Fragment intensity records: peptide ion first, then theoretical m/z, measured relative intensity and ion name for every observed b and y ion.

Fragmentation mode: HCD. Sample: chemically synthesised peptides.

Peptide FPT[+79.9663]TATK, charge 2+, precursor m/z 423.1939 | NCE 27
147.113	100	y1
245.128	90	b2
248.160	70	y2
319.198	30	y3
349.660	999	y6(2+)
420.245	80	y4
426.142	30	b3
598.227	10	b5
698.312	190	y6

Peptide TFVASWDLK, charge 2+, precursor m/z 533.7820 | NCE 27
147.113	20	y1
249.123	919	b2
260.197	100	y2
348.192	160	b3
375.224	30	y3
409.724	30	y7(2+)
419.229	30	b4
483.258	20	y8(2+)
561.303	50	y4
648.335	190	y5
719.372	619	y6
818.441	999	y7
965.509	30	y8

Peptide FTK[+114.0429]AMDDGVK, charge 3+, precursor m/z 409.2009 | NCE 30
147.113	589	y1
209.618	10	y4(2+)
246.134	30	b3(2+)
246.181	110	y2
249.123	270	b2
267.132	10	y5(2+)
303.203	699	y3
332.652	30	y6(2+)
418.230	549	y4
489.240	150	y8(2+)
491.261	30	b3
533.257	999	y5
539.763	80	y9(2+)
562.298	80	b4
664.297	649	y6
735.334	999	y7
977.472	10	y8

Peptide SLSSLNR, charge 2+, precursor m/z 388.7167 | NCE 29
175.119	120	y1
201.123	80	b2
288.155	20	b3
289.162	60	y2
402.246	170	y3
489.278	999	y4
689.394	80	y6